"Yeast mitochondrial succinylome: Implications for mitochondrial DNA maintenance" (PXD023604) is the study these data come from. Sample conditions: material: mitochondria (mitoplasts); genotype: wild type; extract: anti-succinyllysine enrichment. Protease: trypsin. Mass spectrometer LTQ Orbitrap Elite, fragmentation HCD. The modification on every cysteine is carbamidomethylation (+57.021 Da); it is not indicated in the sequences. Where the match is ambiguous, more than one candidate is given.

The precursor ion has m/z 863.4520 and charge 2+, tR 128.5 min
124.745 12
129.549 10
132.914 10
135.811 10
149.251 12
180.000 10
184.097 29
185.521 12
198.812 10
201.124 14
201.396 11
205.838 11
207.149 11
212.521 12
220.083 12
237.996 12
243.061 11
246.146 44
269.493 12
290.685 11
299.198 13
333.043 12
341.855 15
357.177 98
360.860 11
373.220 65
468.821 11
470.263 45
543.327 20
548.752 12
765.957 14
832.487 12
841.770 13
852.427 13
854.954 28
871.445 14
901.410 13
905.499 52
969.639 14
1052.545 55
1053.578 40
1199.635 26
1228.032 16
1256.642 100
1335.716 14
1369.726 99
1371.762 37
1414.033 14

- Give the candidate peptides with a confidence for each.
  K[Succinyl]QLGFFGSFAGLPTR
Match probability: 90%
Also possible: none close

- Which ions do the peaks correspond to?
  201.124 a1
357.177 b2
373.220 y3
470.263 b3
543.327 y5
854.954 precursor-NH3++
905.499 y9
1052.545 y10
1199.635 y11
1256.642 y12
1369.726 y13

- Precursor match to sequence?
  The mass error is +0.5 ppm, as the calculated m/z is 863.4516.

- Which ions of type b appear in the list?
  b2 and b3.

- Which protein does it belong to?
  Mitochondrial phosphate carrier protein (MIR1, P23641), residues 262 to 276.

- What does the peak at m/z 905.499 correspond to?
  m/z 905.499 is labelled y9, which refers to the last 9 residues (GSFAGLPTR), charge 1+.